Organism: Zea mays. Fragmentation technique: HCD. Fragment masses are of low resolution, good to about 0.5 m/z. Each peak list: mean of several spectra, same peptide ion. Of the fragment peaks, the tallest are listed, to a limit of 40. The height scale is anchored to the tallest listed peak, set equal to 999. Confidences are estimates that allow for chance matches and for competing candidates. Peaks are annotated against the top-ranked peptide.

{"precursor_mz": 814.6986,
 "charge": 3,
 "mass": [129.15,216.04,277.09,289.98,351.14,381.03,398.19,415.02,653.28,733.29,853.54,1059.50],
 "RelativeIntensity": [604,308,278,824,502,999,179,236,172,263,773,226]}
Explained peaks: 351.14 y3, 853.54 y15++, 381.03 b3, 129.15 y1-H2O, 1059.50 y9-H2O
Proposed peptide: GC[Carbamidomethyl]YIDQSQSLNVHM[Oxidation]EQANFGK
Chance of being right: 0.60